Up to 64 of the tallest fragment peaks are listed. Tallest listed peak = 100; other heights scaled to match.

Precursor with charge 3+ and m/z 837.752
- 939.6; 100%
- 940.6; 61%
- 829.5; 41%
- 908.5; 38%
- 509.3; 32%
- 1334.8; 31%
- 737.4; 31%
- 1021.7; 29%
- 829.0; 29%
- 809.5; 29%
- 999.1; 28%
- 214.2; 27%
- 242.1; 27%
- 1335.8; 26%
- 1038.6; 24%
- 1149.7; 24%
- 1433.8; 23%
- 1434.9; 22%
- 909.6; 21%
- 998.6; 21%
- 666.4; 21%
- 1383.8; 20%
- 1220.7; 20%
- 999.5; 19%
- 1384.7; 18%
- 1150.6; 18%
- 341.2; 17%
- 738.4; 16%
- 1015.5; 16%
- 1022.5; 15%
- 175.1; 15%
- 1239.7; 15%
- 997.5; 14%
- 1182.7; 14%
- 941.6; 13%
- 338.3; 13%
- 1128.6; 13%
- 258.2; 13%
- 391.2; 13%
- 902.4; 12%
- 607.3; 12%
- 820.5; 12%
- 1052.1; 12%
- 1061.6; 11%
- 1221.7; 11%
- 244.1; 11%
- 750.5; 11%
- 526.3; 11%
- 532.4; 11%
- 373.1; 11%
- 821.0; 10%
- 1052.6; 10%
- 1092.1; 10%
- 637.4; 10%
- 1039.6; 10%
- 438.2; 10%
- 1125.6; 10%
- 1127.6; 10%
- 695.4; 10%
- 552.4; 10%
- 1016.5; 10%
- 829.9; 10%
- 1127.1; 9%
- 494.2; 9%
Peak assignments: y2 +YR (338.3) | y4 +TI (552.4) | y5 +N (666.4) | y6 +A (737.4) | y8 +TT (939.6) | y9 +V (1038.6) | y10 +S (1125.6) | y11 +G (1182.7) | y12 +G (1239.7) | y14 +GS (1383.8) | b4 (391.2) | b11 (902.4) | b12 +I (1015.5) | b13 +L (1128.6) | y7-18 (820.5) | b3-18 (244.1) | b4-18 (373.1) | b12-18 (997.5) | y1 or b2 (175.1) | y6 13C (738.4) | y8 13C (940.6) | b12 13C (1016.5) | y9 13C (1039.6) | y14 13C (1384.7)
Best hit: SSSEPAGGGATILGSGGSVTTANTIYR
P(correct): 99%
PTMs: none; Theoretical neutral mass: 2510.2249 Da; Cleavages seen: 13 of 26; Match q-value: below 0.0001; Source protein: Uncharacterized protein (Nmar_1127, A9A4P5); Position in protein: 107-133; Neutral mass: 2510.234 Da

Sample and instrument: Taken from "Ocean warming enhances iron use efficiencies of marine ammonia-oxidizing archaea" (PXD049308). The sample derives from Nitrosopumilus maritimus SCM1. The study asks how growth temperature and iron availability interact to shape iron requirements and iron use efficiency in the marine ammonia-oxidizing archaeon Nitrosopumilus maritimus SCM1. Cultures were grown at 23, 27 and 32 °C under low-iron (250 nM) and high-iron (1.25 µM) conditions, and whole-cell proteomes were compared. The sample: strain: SCM1; material: whole cells; medium: trace metal clean medium with 1 mM ammonia. Proteolysis: trypsin. Instrument used: Orbitrap Fusion. MS2 resolution: low (0.5 m/z tolerance).